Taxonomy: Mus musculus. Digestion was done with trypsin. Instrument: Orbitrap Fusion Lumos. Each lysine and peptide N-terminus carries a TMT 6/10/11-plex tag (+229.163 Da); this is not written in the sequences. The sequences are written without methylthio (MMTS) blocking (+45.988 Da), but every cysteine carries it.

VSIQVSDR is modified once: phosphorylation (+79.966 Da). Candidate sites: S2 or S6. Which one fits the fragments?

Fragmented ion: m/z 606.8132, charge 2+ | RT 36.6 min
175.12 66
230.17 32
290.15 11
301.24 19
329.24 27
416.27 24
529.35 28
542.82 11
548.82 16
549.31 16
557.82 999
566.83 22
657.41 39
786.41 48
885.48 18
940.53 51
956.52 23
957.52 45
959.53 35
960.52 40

The fragment evidence, b2 at 416.27, b3 at 529.35 and b4 at 657.41, agrees with S6 but not with S2. Result: site S6, VSIQVS[+79.9663]DR.

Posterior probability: 99%
Fragment matches:
175.12	y1
230.17	cleaved tag
290.15	y2
301.24	a1
329.24	b1
416.27	b2
529.35	b3
557.82	prec-H3PO4++
657.41	b4
786.41	y7-H3PO4
940.53	b7-H3PO4